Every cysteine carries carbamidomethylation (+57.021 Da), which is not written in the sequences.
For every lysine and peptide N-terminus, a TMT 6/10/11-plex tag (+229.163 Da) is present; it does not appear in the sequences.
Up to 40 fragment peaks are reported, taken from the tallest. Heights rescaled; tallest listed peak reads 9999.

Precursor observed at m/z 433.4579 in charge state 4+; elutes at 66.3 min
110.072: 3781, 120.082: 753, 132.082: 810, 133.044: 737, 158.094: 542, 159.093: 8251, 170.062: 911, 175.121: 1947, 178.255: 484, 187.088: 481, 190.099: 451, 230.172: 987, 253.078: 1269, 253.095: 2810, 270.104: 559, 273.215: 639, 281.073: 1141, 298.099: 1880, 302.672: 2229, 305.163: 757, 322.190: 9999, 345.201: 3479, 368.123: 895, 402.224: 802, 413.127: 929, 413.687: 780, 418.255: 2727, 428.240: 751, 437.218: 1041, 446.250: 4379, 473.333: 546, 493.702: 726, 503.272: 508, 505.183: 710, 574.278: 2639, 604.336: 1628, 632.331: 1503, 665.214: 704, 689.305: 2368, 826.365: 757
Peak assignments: 175.121 = y1+ +R, 322.190 = y2+ +F, 437.218 = y3+ +D, 574.278 = y4+ +H, 689.305 = y5+ +D, 826.365 = y6+ +H, 413.687 = y6++, 493.702 = y7++ +C, 345.201 = b1+ +D, 446.250 = b2+ +T, 632.331 = b3+ +W, 158.094 = y1-NH3+, 305.163 = y2-NH3+, 428.240 = b2-H2O+, 418.255 = a2+, 604.336 = a3+, 253.095 = int(HD), 270.104 = int(CH-CO), 298.099 = int(CH), 368.123 = int(DHD), 413.127 = int(CHD), 505.183 = int(HDHD), 110.072 = imm. H, 120.082 = imm. F, 133.044 = imm. C(cam), 159.093 = imm. W, 230.172 = tag ion
Peptide matches:
1. DTWICHDHDFR - firm, 99%
Modified residues: only the fixed ones
Chemical formula: C73[13C]4H108N21[15N]O22S
Calculated mass: 1729.7834 Da
Intensity explained: 84%
Bonds covered: 10 of 10
Organism: Desulfitobacterium hafniense
Order not fixed by the main ion series: none

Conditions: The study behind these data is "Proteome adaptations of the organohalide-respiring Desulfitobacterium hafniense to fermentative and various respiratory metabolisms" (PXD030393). Source organism: Desulfitobacterium hafniense DCB-2. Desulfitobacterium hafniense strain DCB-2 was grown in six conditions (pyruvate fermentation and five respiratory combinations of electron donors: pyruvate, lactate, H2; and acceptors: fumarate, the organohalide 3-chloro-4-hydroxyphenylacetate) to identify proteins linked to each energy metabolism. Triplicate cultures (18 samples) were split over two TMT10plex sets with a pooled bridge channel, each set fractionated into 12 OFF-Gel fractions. Conditions of this sample: strain: DCB-2; material: cells; extract: OFF-Gel peptide fraction; fraction: 04. Digestion of the proteins employed trypsin. The measurements used Orbitrap Fusion Lumos as the mass spectrometer and HCD for fragmentation.